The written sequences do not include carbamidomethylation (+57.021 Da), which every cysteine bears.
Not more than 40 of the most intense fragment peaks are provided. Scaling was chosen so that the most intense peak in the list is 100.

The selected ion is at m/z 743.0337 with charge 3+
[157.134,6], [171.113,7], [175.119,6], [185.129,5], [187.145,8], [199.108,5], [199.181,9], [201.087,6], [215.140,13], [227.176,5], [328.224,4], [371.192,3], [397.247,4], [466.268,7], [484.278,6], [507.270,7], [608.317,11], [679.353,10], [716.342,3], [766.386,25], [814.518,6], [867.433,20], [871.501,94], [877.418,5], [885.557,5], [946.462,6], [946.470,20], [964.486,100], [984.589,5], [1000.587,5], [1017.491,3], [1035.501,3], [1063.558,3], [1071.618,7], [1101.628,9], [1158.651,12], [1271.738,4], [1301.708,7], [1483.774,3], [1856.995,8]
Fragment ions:
175.119 y1
507.270 y4
608.317 y5
679.353 y6
766.386 y7
867.433 y8
964.486 y9
1063.558 y10
227.176 b2
716.342 b7
1035.501 b10
946.470 y9-H2O
946.462 b9-H2O
1017.491 b10-H2O
199.181 a2
171.113 int. PT-CO
199.108 int. PT
201.087 int. AE
Peptide: LLDSTGEFTAEVPTSATGQFR
Estimated probability: 0.99
PTMs: none | Chemical formula: C97H151N25O35 | Theoretical neutral mass: 2226.0804 Da | Bond coverage: 11 of 20 | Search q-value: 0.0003 | Taxon: Streptomyces rimosus | Neutral mass: 2226.079 Da | Order not fixed by the main ion series: D3-E7, F8-A10, G18-F20

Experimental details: Sample organism: Streptomyces rimosus subsp. rimosus. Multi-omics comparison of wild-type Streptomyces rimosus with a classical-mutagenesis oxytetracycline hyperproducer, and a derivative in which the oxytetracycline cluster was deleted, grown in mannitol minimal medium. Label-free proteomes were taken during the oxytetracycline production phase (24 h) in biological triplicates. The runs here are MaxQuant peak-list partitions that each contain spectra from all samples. Sample conditions: material: cells. The proteins underwent trypsin digestion. Acquisition instrument: Q Exactive HF. Peaks come from MaxQuant's processed lists, in which most multiply charged fragments are given as 1+.